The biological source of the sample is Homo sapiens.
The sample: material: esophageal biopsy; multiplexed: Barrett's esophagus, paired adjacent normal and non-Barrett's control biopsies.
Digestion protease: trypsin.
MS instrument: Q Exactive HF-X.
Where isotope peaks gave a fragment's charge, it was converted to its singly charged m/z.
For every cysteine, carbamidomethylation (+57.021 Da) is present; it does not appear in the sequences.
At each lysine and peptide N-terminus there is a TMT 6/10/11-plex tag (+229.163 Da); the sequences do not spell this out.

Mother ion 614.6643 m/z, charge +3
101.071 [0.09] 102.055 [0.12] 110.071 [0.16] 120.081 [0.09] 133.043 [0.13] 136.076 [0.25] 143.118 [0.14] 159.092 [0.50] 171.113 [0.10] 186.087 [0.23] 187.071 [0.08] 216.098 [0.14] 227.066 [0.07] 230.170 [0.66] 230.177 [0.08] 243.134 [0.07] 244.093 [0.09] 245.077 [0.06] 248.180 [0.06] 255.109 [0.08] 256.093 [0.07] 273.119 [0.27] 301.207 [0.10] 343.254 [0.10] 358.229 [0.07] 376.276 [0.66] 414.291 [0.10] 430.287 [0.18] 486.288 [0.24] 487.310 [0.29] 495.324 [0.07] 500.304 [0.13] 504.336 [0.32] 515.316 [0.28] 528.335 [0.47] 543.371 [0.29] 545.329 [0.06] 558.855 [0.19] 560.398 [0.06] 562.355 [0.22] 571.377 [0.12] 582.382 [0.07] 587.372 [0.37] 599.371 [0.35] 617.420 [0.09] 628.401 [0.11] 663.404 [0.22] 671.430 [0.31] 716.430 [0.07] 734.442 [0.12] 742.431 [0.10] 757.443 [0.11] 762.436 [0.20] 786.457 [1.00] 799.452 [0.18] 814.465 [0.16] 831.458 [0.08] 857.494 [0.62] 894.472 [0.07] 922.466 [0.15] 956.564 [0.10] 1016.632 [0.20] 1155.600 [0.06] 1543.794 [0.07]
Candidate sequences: {"QQIYCWATWK": "near certain"}
Precursor mass error: +0.6 ppm
Bond coverage: 9 of 9
Protein match: Polyunsaturated fatty acid lipoxygenase ALOX12 (ALOX12, P18054)
Organism: Homo sapiens
Precursor neutral mass: 1840.971 Da
Ion assignments: 376.276 (y_1), 562.355 (y_2), 663.404 (y_3), 734.442 (y_4), 358.229 (b_1), 486.288 (b_2), 599.371 (b_3), 762.436 (b_4), 922.466 (b_5), 545.329 (y_2-NH3), 716.430 (y_4-H2O), 571.377 (a_3), 894.472 (a_5), 101.071 (Q immonium), 133.043 (C(cam) immonium), 136.076 (Y immonium), 159.092 (W immonium), 230.170 (cleaved tag)